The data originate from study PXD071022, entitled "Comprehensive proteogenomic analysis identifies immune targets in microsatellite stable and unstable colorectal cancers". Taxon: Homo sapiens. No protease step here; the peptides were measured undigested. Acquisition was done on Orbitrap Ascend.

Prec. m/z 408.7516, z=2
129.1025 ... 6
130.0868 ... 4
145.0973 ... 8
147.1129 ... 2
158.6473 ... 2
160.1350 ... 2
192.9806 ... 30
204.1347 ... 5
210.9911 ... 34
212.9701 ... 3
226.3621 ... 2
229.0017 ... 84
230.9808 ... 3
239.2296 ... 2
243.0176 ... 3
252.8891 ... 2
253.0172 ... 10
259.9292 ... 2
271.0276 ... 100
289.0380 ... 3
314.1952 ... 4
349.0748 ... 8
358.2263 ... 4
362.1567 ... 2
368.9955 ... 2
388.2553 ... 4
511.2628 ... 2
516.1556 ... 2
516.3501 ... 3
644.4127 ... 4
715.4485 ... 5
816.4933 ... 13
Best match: TAQKAIGK
Posterior probability: 90%
Modifications: none
Elemental formula: C35H65N11O11
Intensity explained: 17%
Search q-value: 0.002
Protein's organism: Homo sapiens
Precursor neutral mass: 815.489 Da
Order taken from the database: A5-I6
Peak identities:
147.1129,y1 +K
204.1347,y2 +G
388.2553,y4 +AI
516.3501,y5 +K
644.4127,y6 +Q
715.4485,y7 +A
358.2263,y7++
129.1025,y1-H2O
130.0868,y1-NH3
314.1952,y6-NH3++
145.0973,a2
816.4933,precursor